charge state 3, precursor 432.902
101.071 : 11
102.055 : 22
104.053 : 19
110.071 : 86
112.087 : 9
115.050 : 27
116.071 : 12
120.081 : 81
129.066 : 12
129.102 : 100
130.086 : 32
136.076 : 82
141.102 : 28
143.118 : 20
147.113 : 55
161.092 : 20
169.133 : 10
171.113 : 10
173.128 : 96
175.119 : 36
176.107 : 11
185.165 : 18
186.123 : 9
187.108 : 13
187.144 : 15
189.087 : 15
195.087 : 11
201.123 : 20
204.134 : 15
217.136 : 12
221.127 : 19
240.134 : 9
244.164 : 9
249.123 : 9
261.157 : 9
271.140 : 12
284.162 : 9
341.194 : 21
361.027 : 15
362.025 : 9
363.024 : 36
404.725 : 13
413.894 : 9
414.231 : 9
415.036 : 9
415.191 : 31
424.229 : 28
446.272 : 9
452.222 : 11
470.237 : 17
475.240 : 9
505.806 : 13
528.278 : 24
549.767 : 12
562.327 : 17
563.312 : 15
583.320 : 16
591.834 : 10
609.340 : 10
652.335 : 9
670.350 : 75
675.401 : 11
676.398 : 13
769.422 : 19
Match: DGK[GG]IVSLEHGK (0.99)
Formula: C55H93N17O19 | Intensity explained: 39% | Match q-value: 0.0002 | Neutral mass: 1295.684 Da
Peaks accounted for: 102.055 -> imm. E | 110.071 -> imm. H | 129.102 -> y1-H2O | 130.086 -> y1-NH3 | 147.113 -> y1 | 186.123 -> y2-H2O | 187.108 -> y2-NH3 | 204.134 -> y2 | 341.194 -> y3 | 414.231 -> b7²⁺ | 415.191 -> b3 | 452.222 -> y4-H2O | 470.237 -> y4 | 528.278 -> b4 | 583.320 -> y5 | 609.340 -> b5-H2O | 652.335 -> y6-H2O | 670.350 -> y6 | 769.422 -> y7

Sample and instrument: The sample material stems from Arabidopsis thaliana. Arabidopsis seedlings carrying inducible VND7-VP16-GR, vector control, and seiv6 or seiv9 suppressor mutants were treated with dexamethasone or DMSO for 6 h. Ubiquitinated peptides were enriched and profiled to see how VND7 induction changes ubiquitination and how seiv mutations disturb it. Sample conditions: material: seedling; treatment: dexamethasone (DEX); dose: 10 uM; time: 6 h; medium: Murashige and Skoog medium; extract: ubiquitin remnant (K-ε-GG) peptide immunoprecipitation. Digestion was done with trypsin. The fragmentation method was HCD, and the measurements were made on Q Exactive Plus.